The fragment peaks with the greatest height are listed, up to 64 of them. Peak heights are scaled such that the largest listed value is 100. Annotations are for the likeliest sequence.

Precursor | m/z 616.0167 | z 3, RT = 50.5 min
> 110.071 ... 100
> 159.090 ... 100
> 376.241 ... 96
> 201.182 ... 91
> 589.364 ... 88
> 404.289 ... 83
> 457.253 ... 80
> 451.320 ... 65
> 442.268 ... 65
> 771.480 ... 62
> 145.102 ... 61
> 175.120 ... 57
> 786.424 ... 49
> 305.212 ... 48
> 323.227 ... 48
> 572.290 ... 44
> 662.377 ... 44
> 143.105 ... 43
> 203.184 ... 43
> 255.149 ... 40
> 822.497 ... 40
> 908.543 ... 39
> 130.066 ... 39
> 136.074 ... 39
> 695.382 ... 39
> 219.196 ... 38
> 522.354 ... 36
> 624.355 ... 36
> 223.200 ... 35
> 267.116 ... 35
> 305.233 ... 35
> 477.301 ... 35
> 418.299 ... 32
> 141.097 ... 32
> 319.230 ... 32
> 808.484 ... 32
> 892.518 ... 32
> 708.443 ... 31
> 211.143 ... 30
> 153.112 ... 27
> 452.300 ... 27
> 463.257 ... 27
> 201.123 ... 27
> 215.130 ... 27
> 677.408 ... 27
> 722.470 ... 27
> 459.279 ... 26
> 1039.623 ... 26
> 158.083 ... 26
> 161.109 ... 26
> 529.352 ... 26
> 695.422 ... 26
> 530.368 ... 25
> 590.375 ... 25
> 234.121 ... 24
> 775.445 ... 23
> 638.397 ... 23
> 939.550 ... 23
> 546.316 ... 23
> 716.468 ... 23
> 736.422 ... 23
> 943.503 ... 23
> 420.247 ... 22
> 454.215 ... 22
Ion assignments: {"175.12": "y1", "529.35": "y4", "771.48": "y6", "908.54": "y7", "589.36": "b3", "736.42": "b4", "708.44": "a4", "110.07": "H immonium", "305.21": "intact tag"}
Candidate: [iTRAQ8plex]-AVNFAMHELQLIR (0.95)
Mods: an iTRAQ 8-plex tag on the N-terminus
Molecular formula: C76[13C]7H136N23[15N]O21S
Mass error: +2.4 ppm
Protein's organism: Felis catus
Observed mass: 1845.028 Da

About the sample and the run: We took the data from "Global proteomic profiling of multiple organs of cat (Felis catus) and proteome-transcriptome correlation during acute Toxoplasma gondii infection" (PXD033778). The origin of the sample is Felis catus. Experimental condition: time: 7 days post-infection. Proteolysis: trypsin. Data acquired on TripleTOF 5600.